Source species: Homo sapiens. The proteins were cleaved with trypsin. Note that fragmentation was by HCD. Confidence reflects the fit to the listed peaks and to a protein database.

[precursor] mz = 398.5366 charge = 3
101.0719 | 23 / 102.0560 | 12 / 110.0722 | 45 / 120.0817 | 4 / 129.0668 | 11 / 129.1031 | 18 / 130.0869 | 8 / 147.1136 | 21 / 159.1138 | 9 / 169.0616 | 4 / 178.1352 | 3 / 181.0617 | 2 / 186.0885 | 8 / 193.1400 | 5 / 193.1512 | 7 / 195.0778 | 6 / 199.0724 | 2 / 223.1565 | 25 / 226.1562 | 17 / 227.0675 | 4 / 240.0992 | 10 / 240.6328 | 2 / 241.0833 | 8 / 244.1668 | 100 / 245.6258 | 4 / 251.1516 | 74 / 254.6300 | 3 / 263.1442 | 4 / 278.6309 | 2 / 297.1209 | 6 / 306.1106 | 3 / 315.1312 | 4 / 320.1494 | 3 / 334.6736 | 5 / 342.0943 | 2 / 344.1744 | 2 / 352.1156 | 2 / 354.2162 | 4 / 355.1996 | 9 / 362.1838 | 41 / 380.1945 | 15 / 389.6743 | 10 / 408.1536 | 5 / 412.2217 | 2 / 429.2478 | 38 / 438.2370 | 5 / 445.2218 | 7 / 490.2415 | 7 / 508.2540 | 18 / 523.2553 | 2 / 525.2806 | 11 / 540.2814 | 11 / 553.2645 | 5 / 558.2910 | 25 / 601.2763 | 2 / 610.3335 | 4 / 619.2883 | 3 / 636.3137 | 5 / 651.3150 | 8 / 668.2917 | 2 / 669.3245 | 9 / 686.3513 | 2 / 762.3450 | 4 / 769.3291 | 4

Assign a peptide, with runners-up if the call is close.
HLEQQEGQPK
Confidence: almost certain, 99%
Competing matches: none

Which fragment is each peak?
  147.1136 y1
  244.1668 y2
  429.2478 y4
  558.2910 y5
  686.3513 y6
  251.1516 b2
  380.1945 b3
  508.2540 b4
  254.6300 b4^2
  636.3137 b5
  129.1031 y1-H2O
  130.0869 y1-NH3
  226.1562 y2-H2O
  354.2162 y3-H2O
  355.1996 y3-NH3
  412.2217 y4-NH3
  540.2814 y5-H2O
  669.3245 y6-NH3
  334.6736 y6-H2O^2
  362.1838 b3-H2O
  490.2415 b4-H2O
  245.6258 b4-H2O^2
  619.2883 b5-NH3
  223.1565 a2
  186.0885 internal GQ
  297.1209 internal QEG-H2O
  315.1312 internal QEG
  101.0719 Imm-Q
  102.0560 Imm-E
  110.0722 Imm-H

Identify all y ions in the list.
y1, y2, y4, y5 and y6.

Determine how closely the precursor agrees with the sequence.
By calculation the m/z is 398.5352, which means an error of +3.6 ppm.

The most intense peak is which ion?
m/z: 244.1668 | Ion: y2 | Description: the last 2 residues (PK), charge 1+

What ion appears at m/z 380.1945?
m/z 380.1945 = b3; the first 3 residues (HLE), charge 1+.